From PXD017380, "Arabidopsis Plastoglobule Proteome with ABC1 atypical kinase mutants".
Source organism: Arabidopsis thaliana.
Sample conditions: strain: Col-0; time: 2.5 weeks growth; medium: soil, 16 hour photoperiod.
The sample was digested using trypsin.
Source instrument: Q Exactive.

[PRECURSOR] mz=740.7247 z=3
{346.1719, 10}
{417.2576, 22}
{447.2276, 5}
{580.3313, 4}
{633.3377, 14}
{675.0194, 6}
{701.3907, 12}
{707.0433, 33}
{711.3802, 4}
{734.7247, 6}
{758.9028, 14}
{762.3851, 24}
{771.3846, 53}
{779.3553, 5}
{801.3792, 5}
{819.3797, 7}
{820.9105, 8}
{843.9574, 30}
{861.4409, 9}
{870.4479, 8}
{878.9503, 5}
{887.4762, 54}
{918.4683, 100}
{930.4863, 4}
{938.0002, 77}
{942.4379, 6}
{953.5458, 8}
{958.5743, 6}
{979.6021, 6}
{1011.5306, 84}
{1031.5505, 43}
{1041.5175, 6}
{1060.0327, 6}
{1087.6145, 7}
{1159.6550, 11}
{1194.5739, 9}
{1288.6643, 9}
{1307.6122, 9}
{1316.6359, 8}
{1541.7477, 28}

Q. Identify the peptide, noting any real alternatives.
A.
#1 TPFTSGLDLEKIGVETDKGGR, 99%

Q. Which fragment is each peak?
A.
417.2576 → y4+
633.3377 → y6+
762.3851 → y7+
861.4409 → y8+
918.4683 → y9+
1031.5505 → y10+
1159.6550 → y11+
580.3313 → y11++
1288.6643 → y12+
701.3907 → y13++
758.9028 → y14++
843.9574 → y16++
887.4762 → y17++
938.0002 → y18++
1011.5306 → y19++
707.0433 → y20+++
346.1719 → b3+
447.2276 → b4+
819.3797 → b8+
878.9503 → y17-NH3++
801.3792 → b8-H2O+
734.7247 → prec-H2O+++